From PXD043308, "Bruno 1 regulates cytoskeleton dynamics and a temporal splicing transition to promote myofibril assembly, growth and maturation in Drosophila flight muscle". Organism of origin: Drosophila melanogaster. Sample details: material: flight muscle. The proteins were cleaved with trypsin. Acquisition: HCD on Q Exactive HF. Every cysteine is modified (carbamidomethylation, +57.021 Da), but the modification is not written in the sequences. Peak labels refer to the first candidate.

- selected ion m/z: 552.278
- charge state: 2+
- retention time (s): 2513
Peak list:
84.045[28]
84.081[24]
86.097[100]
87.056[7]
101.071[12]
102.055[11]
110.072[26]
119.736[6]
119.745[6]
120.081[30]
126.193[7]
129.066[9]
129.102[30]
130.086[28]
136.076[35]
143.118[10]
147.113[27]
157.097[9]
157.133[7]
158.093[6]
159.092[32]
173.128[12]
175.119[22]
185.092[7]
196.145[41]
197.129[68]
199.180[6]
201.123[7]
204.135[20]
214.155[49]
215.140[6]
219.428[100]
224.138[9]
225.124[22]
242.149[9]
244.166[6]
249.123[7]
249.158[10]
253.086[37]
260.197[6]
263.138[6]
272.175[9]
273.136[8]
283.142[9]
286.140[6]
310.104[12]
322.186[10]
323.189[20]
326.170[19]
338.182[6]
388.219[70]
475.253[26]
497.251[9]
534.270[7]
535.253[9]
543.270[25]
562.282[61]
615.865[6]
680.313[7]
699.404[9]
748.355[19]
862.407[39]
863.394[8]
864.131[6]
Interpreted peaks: 147.113 (y1 +K), 204.135 (y2 +G), 388.219 (y4 +PS), 475.253 (y5 +S), 562.282 (y6 +S), 748.355 (y7 +W), 862.407 (y8 +N), 242.149 (b2 +QI), 129.102 (y1-H2O), 130.086 (y1-NH3), 273.136 (y6-NH3^2), 224.138 (b2-H2O), 225.124 (b2-NH3), 338.182 (b3-H2O), 101.071 (a1), 214.155 (a2), 543.270 (p-H2O^2), 157.097 (internal-SP-CO), 185.092 (internal-SP), 84.045 (Imm-Q-NH3), 84.081 (Imm-K-NH3), 86.097 (Imm-L/I), 87.056 (Imm-N), 159.092 (Imm-W)
First choice: QINWSSPSGK, 0.99
Monoisotopic mass: 1102.5407 Da
Matched intensity: 51%
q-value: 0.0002
From protein: RH47216p (CG10220, A1Z9W2)
Position in protein: 139-148
Observed mass: 1102.541 Da
Stretches of unproven order: Q1-I2, P7-S8